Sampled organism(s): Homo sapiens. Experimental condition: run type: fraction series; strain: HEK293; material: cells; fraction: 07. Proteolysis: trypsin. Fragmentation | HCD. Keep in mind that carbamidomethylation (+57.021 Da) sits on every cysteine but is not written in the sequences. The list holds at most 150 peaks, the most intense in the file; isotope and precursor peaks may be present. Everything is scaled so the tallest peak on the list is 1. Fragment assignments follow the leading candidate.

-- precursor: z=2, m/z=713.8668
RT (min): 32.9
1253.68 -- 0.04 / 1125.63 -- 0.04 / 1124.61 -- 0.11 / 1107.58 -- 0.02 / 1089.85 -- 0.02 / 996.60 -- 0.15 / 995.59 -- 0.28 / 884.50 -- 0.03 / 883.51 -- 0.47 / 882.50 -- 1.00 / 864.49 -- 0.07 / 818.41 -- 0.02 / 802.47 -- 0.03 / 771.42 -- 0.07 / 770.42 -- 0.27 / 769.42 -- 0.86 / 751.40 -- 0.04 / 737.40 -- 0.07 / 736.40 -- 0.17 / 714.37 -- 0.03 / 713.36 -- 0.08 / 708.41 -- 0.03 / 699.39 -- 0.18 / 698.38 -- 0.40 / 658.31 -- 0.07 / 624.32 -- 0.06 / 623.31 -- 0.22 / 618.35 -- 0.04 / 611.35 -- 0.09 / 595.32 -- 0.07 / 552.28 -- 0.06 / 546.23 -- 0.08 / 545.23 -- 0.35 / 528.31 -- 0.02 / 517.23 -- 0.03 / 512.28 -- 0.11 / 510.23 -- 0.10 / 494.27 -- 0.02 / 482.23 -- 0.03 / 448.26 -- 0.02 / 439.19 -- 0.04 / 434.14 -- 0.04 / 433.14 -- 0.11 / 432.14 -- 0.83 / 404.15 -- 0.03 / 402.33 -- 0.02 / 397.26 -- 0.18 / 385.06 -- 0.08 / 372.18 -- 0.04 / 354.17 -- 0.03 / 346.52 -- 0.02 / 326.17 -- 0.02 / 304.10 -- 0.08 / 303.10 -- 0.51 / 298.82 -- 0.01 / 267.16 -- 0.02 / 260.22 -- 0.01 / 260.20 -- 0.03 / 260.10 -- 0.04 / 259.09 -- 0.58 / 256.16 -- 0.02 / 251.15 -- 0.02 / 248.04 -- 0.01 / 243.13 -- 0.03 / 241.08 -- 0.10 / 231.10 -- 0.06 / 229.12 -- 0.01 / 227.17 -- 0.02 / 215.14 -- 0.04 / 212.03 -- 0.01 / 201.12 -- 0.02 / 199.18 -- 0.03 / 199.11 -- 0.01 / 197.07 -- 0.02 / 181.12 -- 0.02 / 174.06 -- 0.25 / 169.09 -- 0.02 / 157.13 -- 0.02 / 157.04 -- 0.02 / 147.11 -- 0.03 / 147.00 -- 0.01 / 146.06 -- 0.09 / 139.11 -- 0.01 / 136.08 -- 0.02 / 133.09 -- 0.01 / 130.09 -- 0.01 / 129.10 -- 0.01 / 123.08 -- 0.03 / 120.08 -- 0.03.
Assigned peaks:
mz,ion
129.10,y1-H2O
130.09,y1-NH3
147.11,y1
199.18,internal-II-CO
215.14,internal-EI-CO
227.17,internal-II
243.13,internal-EI
251.15,internal-HI
260.20,y2
397.26,y3
439.19,internal-SVDH
494.27,y4-H2O
512.28,y4
611.35,y5
698.38,y6
699.39,y6 isotope
751.40,y7-H2O
769.42,y7
770.42,y7 isotope
771.42,y7 2nd isotope
864.49,y8-H2O
882.50,y8
883.51,y8 isotope
884.50,y8 2nd isotope
995.59,y9
996.60,y9 isotope
Proposed peptide: (+43.01)-MQEIIASVDHIK
Confidence in the match: 90%
Modified residues: carbamylation on the N-terminus
Chemical formula: C61H103N17O20S
Theoretical neutral mass: 1425.7286 Da
Mass error: -6.7 ppm
Backbone bonds with an ion: 9 of 11
Species: Homo sapiens
Precursor neutral mass: 1425.719 Da